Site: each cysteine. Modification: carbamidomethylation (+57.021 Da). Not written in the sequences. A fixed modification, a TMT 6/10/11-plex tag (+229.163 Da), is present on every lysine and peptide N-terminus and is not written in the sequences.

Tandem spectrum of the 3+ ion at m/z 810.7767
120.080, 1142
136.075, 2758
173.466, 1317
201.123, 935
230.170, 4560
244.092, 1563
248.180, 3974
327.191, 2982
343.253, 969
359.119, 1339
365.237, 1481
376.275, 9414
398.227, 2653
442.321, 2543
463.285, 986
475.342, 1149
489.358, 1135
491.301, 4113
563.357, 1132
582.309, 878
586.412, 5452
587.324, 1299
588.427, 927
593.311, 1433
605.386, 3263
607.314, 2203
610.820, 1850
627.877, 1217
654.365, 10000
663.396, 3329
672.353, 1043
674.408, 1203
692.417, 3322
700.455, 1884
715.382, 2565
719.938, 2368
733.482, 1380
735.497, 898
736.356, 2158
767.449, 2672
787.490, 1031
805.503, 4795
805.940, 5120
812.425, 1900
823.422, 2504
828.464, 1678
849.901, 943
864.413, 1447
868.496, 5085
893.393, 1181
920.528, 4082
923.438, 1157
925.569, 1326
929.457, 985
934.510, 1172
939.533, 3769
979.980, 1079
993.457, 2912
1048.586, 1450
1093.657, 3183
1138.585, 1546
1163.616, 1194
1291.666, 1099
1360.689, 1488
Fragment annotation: y(1) (376.275) | y(2) (491.301) | y(3) (654.365) | y(4) (767.449) | y(5) (868.496) | y(6) (939.533) | b(1) (343.253) | b(2) (442.321) | b(3) (605.386) | b(4) (692.417) | b(5) (805.503) | b(6) (920.528) | b(7) (1048.586) | b(8) (1163.616) | b(10) (1291.666) | b(4)-H2O (674.408) | b(5)-H2O (787.490) | b(11)-H2O (1360.689) | internal SL (201.123) | internal DQ (244.092) | internal DQD (359.119) | imm Y (136.075) | tag ion (230.170)
Top candidate: LVYSLDQDGASLATLYDK (99%)
Molecular formula: C104[13C]8H178N22[15N]2O35
Monoisotopic mass: 2429.3096 Da
Precursor error: -0.5 ppm
Intensity explained: 49%
Cleavages seen: 15 of 17
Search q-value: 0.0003
Protein match: Oxidation resistance protein 1 (CTHT_0048460, G0SB07)
Organism: Chaetomium thermophilum
Measured neutral mass: 2429.308 Da
Order taken from the database: G9-A10, S11-L12

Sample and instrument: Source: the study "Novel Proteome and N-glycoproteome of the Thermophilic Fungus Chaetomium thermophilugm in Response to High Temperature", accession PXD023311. Source organism: Thermochaetoides thermophila. Recorded for this sample: strain: CGMCC 3.17990; material: mycelium; medium: CCM medium; time: 3 days growth; temperature: 30, 50 and 55 °C mixed in one TMT set; fraction: 4. Digestion: trypsin. The instrument was Q Exactive Plus, and the fragmentation method was HCD.